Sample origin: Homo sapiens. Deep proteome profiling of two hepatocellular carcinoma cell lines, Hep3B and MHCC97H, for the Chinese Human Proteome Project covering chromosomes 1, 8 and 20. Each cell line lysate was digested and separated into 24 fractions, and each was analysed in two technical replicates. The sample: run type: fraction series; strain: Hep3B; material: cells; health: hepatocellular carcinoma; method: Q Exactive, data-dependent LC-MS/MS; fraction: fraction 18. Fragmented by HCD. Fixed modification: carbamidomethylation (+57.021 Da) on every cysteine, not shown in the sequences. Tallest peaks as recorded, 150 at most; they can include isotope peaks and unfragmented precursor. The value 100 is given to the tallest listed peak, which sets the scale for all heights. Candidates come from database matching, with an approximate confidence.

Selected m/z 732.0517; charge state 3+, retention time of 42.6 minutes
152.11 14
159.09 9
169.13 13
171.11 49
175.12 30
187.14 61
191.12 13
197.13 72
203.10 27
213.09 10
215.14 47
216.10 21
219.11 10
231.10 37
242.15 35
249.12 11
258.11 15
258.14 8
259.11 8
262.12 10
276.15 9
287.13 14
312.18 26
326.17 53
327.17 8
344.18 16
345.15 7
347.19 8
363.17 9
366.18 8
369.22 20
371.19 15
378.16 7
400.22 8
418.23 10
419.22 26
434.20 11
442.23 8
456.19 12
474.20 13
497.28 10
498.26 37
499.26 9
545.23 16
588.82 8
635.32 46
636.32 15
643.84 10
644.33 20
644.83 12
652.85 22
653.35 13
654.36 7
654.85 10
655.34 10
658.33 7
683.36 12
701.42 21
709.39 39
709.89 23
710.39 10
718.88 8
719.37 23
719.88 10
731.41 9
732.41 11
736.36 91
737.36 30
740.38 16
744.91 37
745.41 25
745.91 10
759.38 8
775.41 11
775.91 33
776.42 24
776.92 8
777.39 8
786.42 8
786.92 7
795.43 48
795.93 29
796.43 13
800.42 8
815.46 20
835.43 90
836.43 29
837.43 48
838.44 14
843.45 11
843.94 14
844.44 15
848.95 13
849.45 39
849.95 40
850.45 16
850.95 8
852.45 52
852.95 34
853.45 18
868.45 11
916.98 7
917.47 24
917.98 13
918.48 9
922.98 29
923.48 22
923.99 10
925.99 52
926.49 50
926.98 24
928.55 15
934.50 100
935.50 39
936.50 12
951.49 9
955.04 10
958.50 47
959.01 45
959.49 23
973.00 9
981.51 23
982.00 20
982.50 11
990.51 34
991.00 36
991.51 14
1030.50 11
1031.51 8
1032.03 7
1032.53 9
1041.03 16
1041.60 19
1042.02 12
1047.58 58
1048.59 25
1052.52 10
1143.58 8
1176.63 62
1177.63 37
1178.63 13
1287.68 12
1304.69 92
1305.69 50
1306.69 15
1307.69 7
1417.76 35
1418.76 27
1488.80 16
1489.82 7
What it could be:
1) LTEFNTAIQEIVVTHWHR, very strong
Mods: none
Elemental formula: C100H152N28O28
Error: +0.1 ppm
Matched intensity: 68%
Bonds covered: 17 of 17
Protein's organism: Homo sapiens
Observed mass: 2193.133 Da
Order not shown by the fragments: none
Peaks accounted for: immonium W (159.09); y1 (175.12); a2 (187.14); b2-H2O (197.13); int TE-CO (203.10); int TE-H2O (213.09); b2 (215.14); int NT (216.10); int TE (231.10); int IQ (242.15); int QE (258.11); int FN (262.12); int NTA (287.13); y2 (312.18); b3-H2O (326.17); b3-H2O iso1 (327.17); b3 (344.18); int FNT-H2O (345.15); int FNT (363.17); int IQE (371.19); int TEF (378.16); int NTAI (400.22); int FNTA (434.20); int AIQE (442.23); y3 (498.26); y3 iso1 (499.26); y9²⁺ (588.82); y4 (635.32); y4 iso1 (636.32); y10-H2O²⁺ (643.84); y10-NH3²⁺ (644.33); y10-NH3²⁺ iso1 (644.83); y10²⁺ (652.85); y10²⁺ iso1 (653.35); y11²⁺ (709.39); y11²⁺ iso1 (709.89); y11²⁺ iso2 (710.39); y5 (736.36); y5 iso1 (737.36); y12²⁺ (744.91); y12²⁺ iso1 (745.41); y12²⁺ iso2 (745.91); y13²⁺ (795.43); y13²⁺ iso1 (795.93); y13²⁺ iso2 (796.43); y6 (835.43); y6 iso1 (836.43); y14-H2O²⁺ (843.45); y14-NH3²⁺ (843.94); y14-NH3²⁺ iso1 (844.44); b15²⁺ (848.95); y14²⁺ (852.45); y14²⁺ iso1 (852.95); y14²⁺ iso2 (853.45); y15-H2O²⁺ (916.98); y7-NH3 (917.47); y7-NH3 iso1 (918.48); y15²⁺ (925.99); y15²⁺ iso1 (926.49); y7 (934.50); y7 iso1 (935.50); y7 iso2 (936.50); y16-NH3²⁺ (982.00); y16-NH3²⁺ iso1 (982.50); y16²⁺ (990.51); y16²⁺ iso1 (991.00); y16²⁺ iso2 (991.51); y17-H2O²⁺ (1032.03); y17-H2O²⁺ iso1 (1032.53); y17²⁺ (1041.03); y8 (1047.58); y8 iso1 (1048.59); y9 (1176.63); y9 iso1 (1177.63); y9 iso2 (1178.63); y10 (1304.69); y10 iso1 (1305.69); y10 iso2 (1306.69); y10 iso3 (1307.69); y11 (1417.76); y11 iso1 (1418.76); y12 (1488.80)